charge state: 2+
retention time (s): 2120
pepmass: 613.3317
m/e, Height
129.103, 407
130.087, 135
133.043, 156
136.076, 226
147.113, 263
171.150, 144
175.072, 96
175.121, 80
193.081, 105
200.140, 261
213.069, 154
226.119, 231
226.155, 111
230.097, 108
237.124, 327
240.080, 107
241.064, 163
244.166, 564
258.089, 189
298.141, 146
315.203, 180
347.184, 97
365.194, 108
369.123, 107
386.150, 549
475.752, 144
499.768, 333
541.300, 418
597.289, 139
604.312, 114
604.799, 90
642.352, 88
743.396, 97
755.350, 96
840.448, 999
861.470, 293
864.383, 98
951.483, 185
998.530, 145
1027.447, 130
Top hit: NIHGTVSEQLK (prob. 90%)
Mods: none | Elemental formula: C52H88N16O18 | Precursor mass error: +2.1 ppm | Matched intensity: 24% | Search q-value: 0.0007 | Protein match: Protein kinase domain-containing protein (101744568, A0A8R2AMK9) | Protein positions: 308-318 | Organism: Bombyx mori | Precursor neutral mass: 1224.649 Da
What each peak is: 147.113 [y1]; 861.470 [y8]; 998.530 [y9]; 499.768 [y9++]; 365.194 [b3]; 129.103 [y1-H2O]; 130.087 [y1-NH3]; 347.184 [b3-H2O]; 200.140 [a2]
Likely also present: C(cam)PQPTTPEAPK/2 at m/z 613.30, with 244.166 [y2]; 315.203 [y3]; 386.150 [b3]; 541.300 [y5]; 642.352 [y6]; 743.396 [y7]; 840.448 [y8]

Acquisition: The sample was obtained from Bombyx mori. Cryo-milled whole animals lysed in LDS/DTT, short NuPAGE gel run, in-gel trypsin digestion, C18 StageTips; 50 cm C18 nanoLC, Orbitrap Exploris 480, positive mode, top-20 DDA; MaxQuant LFQ. Conditions of this sample: material: whole animal; time: pupa, day 3 post-pupation; stage: pupa. Enzyme used for proteolysis: trypsin. Measured on Orbitrap Exploris 480 (HCD).